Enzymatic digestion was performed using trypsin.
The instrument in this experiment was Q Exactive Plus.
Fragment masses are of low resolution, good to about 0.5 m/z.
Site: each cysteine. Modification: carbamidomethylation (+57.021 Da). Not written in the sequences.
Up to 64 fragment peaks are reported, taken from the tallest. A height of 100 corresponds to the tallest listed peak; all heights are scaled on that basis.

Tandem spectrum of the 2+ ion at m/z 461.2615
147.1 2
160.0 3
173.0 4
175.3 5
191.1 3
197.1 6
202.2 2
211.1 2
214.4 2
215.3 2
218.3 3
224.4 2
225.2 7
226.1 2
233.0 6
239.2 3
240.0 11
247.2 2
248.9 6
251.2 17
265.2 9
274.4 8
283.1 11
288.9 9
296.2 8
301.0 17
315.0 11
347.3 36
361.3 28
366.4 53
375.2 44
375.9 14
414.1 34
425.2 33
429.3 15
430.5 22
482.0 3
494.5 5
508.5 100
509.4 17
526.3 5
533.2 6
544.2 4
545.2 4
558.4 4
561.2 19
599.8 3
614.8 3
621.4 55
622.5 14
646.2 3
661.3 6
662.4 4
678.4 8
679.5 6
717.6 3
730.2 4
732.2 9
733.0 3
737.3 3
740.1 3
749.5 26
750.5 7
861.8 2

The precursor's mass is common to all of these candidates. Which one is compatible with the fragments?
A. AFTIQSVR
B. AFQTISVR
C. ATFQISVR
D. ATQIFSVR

D, i.e. ATQIFSVR. Matches (b and y ions) = 4 for A, 5 for B, 7 for C and 11 for D.

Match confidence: confident, 99%
Assignments:
y1+: 175.3
y2+: 274.4
y3+: 361.3
y4+: 508.5
y5+: 621.4
y6+: 749.5
y6++: 375.2
b3+: 301.0
b4+: 414.1
b5+: 561.2
y6-H2O++: 366.4
b3-H2O+: 283.1
y4+ M+1: 509.4
y5+ M+1: 622.5
y6+ M+1: 750.5